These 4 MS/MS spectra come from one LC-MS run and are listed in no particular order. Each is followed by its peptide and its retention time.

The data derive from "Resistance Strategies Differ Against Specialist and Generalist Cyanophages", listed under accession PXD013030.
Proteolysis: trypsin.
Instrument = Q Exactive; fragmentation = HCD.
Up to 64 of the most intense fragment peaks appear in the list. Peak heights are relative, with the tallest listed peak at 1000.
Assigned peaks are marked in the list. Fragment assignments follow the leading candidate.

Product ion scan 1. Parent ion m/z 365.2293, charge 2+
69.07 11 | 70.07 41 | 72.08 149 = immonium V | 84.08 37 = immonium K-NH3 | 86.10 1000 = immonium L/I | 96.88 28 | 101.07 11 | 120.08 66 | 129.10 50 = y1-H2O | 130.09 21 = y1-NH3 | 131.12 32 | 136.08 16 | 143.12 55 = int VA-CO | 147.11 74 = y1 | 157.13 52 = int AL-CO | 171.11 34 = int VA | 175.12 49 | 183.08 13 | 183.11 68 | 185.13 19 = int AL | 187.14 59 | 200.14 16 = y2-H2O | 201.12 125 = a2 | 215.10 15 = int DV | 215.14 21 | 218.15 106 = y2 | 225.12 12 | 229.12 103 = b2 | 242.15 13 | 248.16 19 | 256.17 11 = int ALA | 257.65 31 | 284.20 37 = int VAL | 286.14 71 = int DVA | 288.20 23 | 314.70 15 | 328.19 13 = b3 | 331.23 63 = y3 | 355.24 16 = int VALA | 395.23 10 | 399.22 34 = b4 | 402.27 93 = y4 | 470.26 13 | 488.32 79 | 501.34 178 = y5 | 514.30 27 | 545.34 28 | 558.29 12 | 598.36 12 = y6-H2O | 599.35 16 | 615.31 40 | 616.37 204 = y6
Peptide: LDVALAK
Confidence in the match: confident, 99%
Other possibilities: none found
Eluted at 88.4 min

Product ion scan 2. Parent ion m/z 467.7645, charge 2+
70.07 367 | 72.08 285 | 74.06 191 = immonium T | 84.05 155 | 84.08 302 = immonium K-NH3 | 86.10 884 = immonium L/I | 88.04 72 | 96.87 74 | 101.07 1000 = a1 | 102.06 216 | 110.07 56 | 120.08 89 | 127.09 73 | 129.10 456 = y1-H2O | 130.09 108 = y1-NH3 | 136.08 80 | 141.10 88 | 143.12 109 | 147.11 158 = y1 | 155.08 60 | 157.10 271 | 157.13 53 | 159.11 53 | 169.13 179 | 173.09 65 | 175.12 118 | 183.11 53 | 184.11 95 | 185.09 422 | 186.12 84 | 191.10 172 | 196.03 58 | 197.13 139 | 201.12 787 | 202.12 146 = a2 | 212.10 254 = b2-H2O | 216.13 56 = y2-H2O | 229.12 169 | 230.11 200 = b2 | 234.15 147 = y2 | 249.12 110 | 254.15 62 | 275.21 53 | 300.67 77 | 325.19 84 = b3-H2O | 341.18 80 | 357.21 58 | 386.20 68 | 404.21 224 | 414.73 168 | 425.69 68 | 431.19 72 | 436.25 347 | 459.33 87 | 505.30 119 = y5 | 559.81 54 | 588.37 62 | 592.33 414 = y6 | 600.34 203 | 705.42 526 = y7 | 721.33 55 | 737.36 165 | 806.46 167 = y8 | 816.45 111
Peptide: [Carbamidomethyl]-ATLSGTISK
Confidence in the match: fairly confident, 85%
Other possibilities: another sequence or form (doubtful, 15%)
Eluted at 66.3 min

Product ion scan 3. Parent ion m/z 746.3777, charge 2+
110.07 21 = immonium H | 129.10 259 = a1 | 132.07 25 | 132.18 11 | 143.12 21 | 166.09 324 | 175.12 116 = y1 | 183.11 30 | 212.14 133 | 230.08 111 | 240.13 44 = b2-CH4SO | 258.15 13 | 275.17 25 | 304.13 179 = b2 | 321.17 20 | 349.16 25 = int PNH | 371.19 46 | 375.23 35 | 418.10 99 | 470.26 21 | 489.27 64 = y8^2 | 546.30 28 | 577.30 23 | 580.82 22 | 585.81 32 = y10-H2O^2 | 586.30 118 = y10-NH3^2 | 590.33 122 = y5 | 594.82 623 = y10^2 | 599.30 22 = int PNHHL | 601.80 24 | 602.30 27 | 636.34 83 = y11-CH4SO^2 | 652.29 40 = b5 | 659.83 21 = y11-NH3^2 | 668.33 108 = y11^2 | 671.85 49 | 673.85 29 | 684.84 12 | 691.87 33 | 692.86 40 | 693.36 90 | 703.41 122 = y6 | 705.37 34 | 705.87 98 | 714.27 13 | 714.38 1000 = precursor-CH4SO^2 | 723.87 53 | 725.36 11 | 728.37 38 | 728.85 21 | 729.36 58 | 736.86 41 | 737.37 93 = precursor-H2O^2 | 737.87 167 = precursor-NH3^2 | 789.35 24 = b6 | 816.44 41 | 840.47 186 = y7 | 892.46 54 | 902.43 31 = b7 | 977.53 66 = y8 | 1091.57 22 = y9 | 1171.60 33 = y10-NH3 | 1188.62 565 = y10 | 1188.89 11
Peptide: [Carbamidomethyl]-VM[Oxidation]PNHHLSQTVR
Confidence in the match: fairly confident, 85%
Other possibilities: another sequence or form (doubtful, 15%)
Eluted at 50.6 min

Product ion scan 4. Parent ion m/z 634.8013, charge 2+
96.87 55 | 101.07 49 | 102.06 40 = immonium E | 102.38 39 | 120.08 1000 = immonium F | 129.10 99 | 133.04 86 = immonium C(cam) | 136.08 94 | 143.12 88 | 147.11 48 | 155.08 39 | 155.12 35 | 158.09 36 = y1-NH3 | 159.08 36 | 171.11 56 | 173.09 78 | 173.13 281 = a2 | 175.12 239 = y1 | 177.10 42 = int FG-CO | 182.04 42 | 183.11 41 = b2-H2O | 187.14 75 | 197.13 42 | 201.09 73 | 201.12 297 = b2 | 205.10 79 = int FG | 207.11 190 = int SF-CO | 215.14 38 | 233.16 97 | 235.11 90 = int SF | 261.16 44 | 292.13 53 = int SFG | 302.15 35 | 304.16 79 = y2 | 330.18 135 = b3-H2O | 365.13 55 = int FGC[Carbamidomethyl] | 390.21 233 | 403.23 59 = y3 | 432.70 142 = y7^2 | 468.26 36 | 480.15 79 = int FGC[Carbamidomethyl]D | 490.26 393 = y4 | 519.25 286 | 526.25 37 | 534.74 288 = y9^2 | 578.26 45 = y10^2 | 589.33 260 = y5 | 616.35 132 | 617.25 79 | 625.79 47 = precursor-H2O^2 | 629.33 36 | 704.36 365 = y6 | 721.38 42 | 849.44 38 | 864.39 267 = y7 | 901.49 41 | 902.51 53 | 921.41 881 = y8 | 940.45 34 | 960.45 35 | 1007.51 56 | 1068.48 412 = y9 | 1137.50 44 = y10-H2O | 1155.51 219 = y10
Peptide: LSFGC[Carbamidomethyl]DVSVER
Confidence in the match: confident, 99%
Other possibilities: none found
Eluted at 127.4 min